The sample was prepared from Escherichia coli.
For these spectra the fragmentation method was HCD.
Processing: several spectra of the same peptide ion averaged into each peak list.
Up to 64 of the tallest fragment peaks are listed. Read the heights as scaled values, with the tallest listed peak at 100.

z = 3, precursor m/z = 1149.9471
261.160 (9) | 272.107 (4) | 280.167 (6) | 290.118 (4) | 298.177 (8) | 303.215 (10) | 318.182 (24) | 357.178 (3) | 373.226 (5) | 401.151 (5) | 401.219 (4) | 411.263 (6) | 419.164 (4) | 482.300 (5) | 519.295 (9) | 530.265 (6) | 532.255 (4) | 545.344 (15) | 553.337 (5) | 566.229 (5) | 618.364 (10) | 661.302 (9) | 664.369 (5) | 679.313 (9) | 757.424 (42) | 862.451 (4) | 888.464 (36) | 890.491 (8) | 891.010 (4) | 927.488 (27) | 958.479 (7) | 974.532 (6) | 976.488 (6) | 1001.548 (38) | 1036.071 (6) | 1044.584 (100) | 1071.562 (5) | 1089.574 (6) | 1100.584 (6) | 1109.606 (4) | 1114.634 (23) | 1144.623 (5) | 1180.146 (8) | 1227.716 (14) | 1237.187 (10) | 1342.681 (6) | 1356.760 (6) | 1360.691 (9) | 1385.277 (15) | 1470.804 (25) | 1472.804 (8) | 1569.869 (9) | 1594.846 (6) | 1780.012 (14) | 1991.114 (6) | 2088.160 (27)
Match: FIGMTEPSIIAAEPPNPLVNELIIMPDIEKR
Match probability: 99%
Not ruled out: n/a
Modified residues: none
Elemental formula: C156H255N37O46S2
Calculated monoisotopic mass: 3446.8193 Da
Bonds covered: 19 of 30
Protein's organism: Escherichia coli
Matched peaks:
261.160 → b2
272.107 → internal-GMT-H2O
280.167 → internal-PSI-H2O
290.118 → internal-GMT
298.177 → internal-PSI
303.215 → y2
318.182 → b3
357.178 → internal-NEL
411.263 → internal-PSII
419.164 → internal-GMTE
482.300 → internal-PSIIA
519.295 → internal-PPNPL
545.344 → y4
553.337 → internal-PSIIAA
618.364 → internal-PPNPLV
661.302 → b6-H2O
679.313 → b6
757.424 → y6
888.464 → y7
958.479 → b9-H2O
976.488 → b9
1001.548 → y8
1036.071 → y18-NH3++
1044.584 → y18++
1071.562 → b10-H2O
1089.574 → b10
1100.584 → y19-NH3++
1114.634 → y9
1144.623 → y20++
1180.146 → y21++
1227.716 → y10
1342.681 → b13-H2O
1356.760 → y11
1360.691 → b13
1385.277 → y25++
1470.804 → y12
1569.869 → y13
1780.012 → y15
1991.114 → y17
2088.160 → y18